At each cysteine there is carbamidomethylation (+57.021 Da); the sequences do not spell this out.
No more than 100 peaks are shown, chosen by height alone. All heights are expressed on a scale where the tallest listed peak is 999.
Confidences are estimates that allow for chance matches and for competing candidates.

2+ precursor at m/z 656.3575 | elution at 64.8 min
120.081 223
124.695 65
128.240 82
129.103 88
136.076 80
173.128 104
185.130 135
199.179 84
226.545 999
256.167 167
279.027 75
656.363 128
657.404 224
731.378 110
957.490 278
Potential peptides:
1. ALAVPEPLMSAGR [90%]
Mods: none
Chemical formula: C57H98N16O17S
Calculated mass: 1310.7017 Da
Mass error: -0.9 ppm
Measured neutral mass: 1310.700 Da
Stretches of unproven order: A1-L2, P5-E6, P7-R13
Annotated peaks: 957.490 y9, 256.167 b3, 185.130 b2, 656.363 prec^2+, 731.378 y7

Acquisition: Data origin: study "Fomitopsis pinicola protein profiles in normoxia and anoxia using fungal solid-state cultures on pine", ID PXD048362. The sample was taken from Fomitopsis pinicola. The enzyme used for digestion was trypsin. The spectra were recorded on Orbitrap Exploris 480.